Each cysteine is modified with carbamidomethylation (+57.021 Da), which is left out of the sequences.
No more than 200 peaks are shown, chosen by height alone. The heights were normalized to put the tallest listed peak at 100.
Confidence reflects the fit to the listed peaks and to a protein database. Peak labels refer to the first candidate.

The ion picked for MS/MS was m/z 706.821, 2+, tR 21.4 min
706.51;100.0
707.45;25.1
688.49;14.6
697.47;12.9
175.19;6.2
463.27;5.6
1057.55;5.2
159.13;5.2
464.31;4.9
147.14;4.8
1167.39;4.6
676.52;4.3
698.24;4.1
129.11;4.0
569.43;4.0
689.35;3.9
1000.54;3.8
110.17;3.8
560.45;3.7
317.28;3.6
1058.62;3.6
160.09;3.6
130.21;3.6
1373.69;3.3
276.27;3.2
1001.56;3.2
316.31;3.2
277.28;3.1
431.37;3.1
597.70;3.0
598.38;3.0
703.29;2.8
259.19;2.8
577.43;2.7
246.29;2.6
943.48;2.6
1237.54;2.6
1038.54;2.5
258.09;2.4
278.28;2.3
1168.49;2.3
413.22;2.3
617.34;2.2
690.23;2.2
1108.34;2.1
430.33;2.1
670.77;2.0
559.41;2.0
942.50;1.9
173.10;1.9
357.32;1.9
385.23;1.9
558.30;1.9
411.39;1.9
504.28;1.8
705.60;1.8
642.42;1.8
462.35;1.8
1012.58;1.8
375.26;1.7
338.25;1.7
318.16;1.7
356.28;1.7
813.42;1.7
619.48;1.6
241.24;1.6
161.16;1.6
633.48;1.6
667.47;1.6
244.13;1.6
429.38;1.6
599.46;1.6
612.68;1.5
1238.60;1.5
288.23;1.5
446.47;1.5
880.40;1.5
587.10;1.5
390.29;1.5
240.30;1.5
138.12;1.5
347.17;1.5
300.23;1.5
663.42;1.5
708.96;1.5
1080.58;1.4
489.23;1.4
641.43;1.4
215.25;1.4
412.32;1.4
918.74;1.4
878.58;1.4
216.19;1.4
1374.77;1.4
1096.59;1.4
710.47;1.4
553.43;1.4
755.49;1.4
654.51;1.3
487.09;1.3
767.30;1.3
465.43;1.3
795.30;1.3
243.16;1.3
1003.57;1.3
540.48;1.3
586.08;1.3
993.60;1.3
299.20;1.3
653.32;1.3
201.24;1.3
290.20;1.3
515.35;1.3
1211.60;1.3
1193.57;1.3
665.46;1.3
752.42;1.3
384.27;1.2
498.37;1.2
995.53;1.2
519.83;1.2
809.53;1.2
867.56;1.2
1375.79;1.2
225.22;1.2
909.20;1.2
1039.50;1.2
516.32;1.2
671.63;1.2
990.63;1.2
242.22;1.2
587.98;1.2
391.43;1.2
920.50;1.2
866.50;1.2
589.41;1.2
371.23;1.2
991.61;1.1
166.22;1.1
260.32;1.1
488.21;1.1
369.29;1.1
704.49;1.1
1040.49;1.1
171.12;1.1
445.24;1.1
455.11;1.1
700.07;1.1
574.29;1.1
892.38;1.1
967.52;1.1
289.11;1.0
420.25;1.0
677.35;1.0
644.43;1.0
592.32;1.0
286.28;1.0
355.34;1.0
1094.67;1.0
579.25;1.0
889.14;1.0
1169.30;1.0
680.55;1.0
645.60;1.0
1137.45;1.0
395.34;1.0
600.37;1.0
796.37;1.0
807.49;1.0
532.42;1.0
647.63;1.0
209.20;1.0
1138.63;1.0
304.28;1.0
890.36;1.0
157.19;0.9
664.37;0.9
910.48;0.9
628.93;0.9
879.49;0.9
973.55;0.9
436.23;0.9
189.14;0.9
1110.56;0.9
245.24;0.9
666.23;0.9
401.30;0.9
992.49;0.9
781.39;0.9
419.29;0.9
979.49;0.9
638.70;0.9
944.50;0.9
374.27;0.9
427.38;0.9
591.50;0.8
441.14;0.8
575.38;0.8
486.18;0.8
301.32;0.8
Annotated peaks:
- 110.17: imm H
- 129.11: y1-H2O
- 147.14: y1
- 171.12: b2-H2O
- 189.14: b2
- 246.29: y2
- 258.09: b3-H2O
- 276.27: b3
- 375.26: y3
- 385.23: a4
- 395.34: b4-H2O
- 413.22: b4
- 463.27: y7-H2O 2+
- 504.28: y4
- 617.34: b6
- 633.48: y5
- 697.47: prec-H2O 2+
- 943.48: y7
- 944.50: y7 13C
- 1000.54: y8
- 1038.54: b9
- 1039.50: b9 13C
- 1137.45: y9
- 1167.39: b10
- 1168.49: b10 13C
Top candidate: STSHGFYEEEVK
Est. probability: 99%
Mods: none
Formula: C62H89N15O23
Theoretical neutral mass: 1411.6256 Da
Matched intensity: 15%
Backbone bonds with an ion: 10 of 11
Taxon: Homo sapiens
Termini: one end was not made by the enzyme

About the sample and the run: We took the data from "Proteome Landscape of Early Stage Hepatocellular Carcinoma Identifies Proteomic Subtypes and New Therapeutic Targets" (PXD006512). The biological source of the sample is Homo sapiens. The protease used was trypsin. Instrument: Orbitrap Fusion (fragmentation by HCD). The fragment scans are low resolution (about ±0.5 m/z).